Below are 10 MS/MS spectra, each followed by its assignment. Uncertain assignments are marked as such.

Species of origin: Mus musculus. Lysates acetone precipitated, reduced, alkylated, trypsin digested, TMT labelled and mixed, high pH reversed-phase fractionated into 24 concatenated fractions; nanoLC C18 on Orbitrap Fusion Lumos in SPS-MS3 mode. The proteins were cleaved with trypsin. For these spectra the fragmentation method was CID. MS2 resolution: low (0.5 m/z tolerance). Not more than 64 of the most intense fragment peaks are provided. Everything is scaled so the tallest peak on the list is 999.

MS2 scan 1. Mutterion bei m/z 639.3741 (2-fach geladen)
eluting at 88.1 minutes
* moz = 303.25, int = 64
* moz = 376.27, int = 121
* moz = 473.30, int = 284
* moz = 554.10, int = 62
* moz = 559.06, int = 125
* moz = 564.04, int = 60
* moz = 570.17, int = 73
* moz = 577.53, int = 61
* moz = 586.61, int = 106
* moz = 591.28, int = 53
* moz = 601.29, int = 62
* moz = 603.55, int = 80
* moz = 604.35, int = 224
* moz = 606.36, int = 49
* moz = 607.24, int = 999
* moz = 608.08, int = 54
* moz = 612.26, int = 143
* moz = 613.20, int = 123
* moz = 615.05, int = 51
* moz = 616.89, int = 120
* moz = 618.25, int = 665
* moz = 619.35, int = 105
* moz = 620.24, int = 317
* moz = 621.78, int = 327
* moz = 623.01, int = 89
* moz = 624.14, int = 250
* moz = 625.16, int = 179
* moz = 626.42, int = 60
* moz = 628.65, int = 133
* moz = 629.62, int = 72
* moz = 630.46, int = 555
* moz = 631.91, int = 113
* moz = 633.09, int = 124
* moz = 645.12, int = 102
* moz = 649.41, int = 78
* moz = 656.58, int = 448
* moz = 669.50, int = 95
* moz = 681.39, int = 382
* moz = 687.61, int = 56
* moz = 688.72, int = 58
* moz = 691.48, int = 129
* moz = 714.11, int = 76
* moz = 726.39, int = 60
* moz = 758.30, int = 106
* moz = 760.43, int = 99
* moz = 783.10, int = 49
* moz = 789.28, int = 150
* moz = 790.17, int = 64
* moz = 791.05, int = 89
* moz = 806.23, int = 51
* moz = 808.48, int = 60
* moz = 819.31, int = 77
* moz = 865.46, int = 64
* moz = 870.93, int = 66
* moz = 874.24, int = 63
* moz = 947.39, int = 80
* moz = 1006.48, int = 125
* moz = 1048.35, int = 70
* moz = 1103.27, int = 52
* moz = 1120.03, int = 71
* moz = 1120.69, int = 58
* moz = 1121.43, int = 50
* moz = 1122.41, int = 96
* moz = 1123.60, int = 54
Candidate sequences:
- [TMT6plex]-TQLFSLSPR: 75%
Peak annotations: a1 at 303.25 | p-H2O²⁺ at 630.46 | a4 at 691.48 | y8 at 947.39 | b7 at 1006.48

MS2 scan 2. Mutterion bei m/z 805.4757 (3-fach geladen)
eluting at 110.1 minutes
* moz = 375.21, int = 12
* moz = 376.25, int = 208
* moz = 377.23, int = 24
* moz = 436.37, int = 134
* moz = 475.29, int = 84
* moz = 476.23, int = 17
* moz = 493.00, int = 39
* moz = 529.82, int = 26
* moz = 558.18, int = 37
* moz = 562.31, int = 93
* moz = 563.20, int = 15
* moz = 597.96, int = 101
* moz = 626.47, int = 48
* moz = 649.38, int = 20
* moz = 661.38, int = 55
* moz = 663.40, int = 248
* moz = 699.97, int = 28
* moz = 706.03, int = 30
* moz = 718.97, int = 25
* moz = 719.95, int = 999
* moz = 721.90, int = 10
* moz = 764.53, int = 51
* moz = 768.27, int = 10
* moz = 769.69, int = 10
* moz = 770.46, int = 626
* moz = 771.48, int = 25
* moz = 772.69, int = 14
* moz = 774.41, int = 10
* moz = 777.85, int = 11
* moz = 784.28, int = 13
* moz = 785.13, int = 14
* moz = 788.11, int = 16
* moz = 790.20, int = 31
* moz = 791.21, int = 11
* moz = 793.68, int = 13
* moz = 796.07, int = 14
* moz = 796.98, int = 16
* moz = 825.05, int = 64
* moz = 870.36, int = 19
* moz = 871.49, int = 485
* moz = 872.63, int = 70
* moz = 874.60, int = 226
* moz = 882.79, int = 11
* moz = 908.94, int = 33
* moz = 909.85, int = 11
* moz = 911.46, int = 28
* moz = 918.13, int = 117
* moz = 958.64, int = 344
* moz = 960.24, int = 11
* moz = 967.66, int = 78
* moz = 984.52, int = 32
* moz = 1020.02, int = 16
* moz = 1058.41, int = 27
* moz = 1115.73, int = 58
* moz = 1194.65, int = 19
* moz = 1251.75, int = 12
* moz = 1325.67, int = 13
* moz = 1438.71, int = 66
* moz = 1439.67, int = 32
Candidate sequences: no peptide assigned

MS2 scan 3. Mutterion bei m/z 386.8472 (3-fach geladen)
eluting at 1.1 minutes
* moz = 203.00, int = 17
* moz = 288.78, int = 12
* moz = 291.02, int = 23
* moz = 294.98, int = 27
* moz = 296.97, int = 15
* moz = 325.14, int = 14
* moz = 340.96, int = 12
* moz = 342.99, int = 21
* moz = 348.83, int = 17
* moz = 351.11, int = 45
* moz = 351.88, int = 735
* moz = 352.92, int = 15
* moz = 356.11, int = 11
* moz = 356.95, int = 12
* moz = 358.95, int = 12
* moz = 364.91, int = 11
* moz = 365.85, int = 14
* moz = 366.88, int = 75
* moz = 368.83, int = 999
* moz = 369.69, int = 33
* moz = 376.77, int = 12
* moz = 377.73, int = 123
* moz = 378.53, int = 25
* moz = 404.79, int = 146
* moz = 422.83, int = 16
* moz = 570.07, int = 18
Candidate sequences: unidentified

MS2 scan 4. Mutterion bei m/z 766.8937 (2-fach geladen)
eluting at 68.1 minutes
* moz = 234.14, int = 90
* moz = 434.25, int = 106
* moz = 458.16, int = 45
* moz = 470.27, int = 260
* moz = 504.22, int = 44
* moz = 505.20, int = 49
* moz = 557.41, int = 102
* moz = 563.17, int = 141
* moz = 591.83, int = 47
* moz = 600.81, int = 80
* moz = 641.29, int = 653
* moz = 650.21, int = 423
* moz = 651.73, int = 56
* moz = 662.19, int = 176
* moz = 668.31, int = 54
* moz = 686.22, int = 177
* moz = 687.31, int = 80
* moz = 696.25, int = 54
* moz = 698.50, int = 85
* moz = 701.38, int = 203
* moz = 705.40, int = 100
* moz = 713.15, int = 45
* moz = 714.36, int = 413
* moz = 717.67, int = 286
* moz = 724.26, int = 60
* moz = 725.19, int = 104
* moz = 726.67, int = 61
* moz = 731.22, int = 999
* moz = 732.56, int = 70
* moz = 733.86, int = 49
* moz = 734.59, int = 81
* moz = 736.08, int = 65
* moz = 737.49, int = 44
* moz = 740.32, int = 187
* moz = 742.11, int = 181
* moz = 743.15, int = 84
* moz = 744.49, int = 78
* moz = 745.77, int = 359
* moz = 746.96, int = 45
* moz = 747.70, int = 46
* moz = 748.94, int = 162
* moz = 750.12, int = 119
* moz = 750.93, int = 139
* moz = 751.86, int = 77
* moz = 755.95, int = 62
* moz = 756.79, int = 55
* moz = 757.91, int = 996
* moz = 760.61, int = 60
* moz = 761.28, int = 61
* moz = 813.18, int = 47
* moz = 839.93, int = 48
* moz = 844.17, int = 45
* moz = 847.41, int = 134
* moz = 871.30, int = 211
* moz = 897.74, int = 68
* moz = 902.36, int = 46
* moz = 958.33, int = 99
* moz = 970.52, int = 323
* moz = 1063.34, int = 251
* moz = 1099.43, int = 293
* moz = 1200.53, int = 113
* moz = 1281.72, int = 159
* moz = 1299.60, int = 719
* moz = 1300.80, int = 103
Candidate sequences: no confident match

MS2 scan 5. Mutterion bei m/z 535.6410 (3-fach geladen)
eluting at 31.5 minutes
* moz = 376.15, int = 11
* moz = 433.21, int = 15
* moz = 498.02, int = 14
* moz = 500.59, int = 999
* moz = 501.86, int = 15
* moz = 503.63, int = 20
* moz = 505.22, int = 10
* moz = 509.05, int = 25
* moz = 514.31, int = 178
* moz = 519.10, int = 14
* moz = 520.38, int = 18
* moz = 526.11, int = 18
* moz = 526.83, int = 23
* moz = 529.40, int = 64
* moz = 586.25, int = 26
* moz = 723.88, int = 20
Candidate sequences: no peptide assigned

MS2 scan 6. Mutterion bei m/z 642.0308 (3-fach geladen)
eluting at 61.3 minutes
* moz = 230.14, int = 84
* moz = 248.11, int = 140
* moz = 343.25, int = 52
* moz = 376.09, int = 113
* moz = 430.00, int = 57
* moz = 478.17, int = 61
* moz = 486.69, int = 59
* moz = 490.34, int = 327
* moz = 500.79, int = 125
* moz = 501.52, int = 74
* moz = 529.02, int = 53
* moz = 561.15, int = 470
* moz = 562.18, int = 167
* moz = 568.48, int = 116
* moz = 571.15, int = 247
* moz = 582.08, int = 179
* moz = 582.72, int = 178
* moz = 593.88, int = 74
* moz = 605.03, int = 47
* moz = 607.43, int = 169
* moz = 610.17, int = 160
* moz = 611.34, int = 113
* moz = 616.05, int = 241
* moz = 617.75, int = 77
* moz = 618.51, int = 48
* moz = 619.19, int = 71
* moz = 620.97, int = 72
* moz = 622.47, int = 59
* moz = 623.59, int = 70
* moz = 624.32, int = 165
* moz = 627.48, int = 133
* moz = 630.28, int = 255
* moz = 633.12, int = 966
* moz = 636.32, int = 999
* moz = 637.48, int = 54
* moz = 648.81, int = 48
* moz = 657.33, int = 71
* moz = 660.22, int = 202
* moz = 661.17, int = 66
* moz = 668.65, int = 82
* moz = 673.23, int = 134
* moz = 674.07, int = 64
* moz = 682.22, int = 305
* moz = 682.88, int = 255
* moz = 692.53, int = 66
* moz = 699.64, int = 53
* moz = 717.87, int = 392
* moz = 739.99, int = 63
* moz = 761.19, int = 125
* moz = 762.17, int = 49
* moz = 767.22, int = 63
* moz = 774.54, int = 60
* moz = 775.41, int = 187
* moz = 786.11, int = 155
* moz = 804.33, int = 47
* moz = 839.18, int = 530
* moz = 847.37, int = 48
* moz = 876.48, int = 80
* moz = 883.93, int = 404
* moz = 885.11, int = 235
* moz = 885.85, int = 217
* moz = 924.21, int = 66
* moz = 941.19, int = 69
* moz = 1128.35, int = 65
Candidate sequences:
- [TMT6plex]-FLAVTELHMNYK[TMT6plex]: 45%
Peak annotations: y1 at 376.09 | b2 at 490.34 | b3 at 561.15 | b3 13C at 562.18 | b8²⁺ at 571.15 | y7²⁺ at 582.08 | b9-H2O²⁺ at 627.48 | y8²⁺ at 633.12 | b4 at 660.22 | b4 13C at 661.17 | y9-H2O²⁺ at 673.23 | y9²⁺ at 682.22 | y10²⁺ at 717.87 | b5 at 761.19 | b5 13C at 762.17 | y4-NH3 at 767.22

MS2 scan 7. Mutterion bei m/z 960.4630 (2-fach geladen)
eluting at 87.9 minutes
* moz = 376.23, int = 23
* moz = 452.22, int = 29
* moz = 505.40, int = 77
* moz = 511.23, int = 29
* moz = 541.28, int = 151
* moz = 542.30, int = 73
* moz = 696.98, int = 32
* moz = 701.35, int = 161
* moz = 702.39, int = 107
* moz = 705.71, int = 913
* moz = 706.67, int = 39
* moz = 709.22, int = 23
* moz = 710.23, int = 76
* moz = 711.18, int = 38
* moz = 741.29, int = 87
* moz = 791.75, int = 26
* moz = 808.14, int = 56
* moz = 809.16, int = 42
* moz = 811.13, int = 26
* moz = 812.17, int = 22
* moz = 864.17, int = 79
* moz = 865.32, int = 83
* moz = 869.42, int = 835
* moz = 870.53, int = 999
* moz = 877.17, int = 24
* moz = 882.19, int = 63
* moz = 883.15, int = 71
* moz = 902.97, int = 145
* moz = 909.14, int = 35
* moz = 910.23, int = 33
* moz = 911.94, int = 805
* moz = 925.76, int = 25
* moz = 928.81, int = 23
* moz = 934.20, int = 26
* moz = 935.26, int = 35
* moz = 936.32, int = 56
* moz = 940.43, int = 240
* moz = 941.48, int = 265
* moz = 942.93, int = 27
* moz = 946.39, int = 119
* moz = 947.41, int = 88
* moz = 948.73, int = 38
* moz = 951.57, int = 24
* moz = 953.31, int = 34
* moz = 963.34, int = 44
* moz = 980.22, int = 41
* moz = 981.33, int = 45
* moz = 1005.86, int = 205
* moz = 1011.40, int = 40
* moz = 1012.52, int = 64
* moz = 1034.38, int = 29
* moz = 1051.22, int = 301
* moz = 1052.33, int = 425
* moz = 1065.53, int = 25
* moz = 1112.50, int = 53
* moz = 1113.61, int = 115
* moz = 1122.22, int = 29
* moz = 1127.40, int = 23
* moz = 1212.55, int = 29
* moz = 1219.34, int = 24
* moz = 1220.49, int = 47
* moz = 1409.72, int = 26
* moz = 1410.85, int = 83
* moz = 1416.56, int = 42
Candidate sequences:
- [Acetyl]-S[Phospho]ETAPAETAAPAPVEK[TMT6plex]: 80%
- [Acetyl]-SET[Phospho]APAETAAPAPVEK[TMT6plex]: 15%
Peak annotations (top candidate): y1 at 376.23 | y4 at 701.35 | y12²⁺ at 705.71 | b7-H3PO4 at 710.23 | b7-H3PO4 13C at 711.18 | y13²⁺ at 741.29 | b7 at 808.14 | b8-H3PO4 at 811.13 | y6 at 869.42 | b9-H3PO4 at 882.19 | b8 at 909.14 | p-H3PO4²⁺ at 911.94 | y7 at 940.43 | b10-H3PO4 at 953.31 | b9 at 980.22 | b10 at 1051.22 | y9 at 1112.50 | b12 at 1219.34 | y12 at 1409.72

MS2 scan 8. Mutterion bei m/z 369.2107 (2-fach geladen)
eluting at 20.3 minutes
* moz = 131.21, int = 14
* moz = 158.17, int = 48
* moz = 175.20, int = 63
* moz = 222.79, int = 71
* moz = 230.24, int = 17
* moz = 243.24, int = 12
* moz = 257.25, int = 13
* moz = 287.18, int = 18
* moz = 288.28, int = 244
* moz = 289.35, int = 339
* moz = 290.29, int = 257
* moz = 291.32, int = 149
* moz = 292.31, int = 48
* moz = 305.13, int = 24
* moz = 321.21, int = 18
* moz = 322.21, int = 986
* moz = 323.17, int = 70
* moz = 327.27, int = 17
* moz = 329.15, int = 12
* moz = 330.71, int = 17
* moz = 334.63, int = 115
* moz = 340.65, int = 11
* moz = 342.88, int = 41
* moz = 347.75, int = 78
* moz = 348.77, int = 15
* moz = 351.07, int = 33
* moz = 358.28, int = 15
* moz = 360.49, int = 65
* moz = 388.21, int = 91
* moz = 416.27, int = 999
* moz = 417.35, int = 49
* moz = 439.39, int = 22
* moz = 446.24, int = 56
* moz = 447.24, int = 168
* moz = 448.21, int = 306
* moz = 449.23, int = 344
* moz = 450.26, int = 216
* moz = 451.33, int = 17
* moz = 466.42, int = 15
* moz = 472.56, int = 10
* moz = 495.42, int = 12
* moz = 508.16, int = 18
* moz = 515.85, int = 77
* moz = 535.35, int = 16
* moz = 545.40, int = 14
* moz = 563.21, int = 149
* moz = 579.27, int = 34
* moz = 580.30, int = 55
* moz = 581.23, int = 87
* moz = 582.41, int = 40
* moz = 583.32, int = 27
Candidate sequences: no confident match

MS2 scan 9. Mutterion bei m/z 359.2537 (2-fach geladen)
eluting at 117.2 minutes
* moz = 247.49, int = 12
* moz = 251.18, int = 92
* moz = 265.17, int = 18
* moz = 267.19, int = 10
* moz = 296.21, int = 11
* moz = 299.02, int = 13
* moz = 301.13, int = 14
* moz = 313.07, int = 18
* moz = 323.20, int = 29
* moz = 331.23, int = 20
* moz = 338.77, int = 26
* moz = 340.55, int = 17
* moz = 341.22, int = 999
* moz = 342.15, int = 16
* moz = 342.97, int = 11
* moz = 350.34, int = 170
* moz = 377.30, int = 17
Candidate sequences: not identified

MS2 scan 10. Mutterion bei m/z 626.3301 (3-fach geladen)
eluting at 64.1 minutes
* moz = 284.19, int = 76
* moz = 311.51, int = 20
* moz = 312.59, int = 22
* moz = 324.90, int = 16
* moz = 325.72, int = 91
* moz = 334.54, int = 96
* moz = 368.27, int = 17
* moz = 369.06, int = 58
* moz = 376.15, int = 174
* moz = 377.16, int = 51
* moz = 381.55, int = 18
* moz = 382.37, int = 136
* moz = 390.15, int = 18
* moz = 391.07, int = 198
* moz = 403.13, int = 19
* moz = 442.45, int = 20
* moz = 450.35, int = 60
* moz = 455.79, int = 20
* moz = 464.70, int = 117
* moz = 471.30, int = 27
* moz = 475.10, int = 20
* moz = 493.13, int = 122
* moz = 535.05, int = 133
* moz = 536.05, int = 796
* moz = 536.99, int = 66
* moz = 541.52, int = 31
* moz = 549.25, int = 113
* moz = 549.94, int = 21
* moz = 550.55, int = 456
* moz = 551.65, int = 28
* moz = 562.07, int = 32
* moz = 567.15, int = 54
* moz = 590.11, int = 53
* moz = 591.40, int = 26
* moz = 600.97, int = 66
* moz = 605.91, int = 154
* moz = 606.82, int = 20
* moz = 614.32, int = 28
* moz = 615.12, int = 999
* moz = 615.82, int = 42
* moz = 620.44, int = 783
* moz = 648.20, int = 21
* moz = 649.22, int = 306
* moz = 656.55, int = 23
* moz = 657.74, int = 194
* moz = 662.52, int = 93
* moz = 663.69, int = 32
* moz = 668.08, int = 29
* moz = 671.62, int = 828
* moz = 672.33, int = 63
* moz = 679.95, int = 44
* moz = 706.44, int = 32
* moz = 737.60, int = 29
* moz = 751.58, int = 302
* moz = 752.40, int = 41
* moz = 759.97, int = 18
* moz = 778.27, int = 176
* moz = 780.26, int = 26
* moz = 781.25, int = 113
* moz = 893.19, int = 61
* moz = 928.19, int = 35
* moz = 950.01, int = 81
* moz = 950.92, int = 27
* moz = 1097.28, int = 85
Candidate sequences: unidentified